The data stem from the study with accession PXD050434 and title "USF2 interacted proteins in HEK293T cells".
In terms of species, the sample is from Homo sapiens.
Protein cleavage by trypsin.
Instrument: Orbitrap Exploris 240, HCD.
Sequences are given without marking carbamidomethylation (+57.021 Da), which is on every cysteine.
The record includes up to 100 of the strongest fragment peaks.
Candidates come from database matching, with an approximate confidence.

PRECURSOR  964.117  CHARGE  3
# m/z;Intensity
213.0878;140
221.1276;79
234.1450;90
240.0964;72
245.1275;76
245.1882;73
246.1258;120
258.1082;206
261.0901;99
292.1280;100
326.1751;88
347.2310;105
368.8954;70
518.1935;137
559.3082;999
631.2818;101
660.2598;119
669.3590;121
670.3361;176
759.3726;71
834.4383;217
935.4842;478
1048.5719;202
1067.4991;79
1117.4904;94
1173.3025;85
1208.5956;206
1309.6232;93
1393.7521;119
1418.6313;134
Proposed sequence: AGEMELKPFNGEDYTCITFQPDLSK
ID confidence: 99%
Other candidates: none
Modifications: only the fixed ones; Chemical formula: C127H192N30O43S2; Monoisotopic mass: 2889.3201 Da; Share of listed intensity explained: 79%; Cleavages seen: 12 of 24; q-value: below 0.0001; Protein match: DNA topoisomerase 2-alpha (TOP2A, P11388); Protein positions: 201-225; Taxon: Homo sapiens; Measured neutral mass: 2889.329 Da
Marked peaks: y5 559.3082 | y8 935.4842 | y7 834.4383 | y10 1208.5956 | b3 258.1082 | y9 1048.5719 | y6-NH3 670.3361 | internal PD 213.0878 | b5 518.1935 | b13 1418.6313 | y6-H2O 669.3590 | internal PFNGED 660.2598 | y3 347.2310 | b6 631.2818 | internal EM 261.0901 | y2 234.1450 | internal PF 245.1275 | b3-H2O 240.0964 | b7 759.3726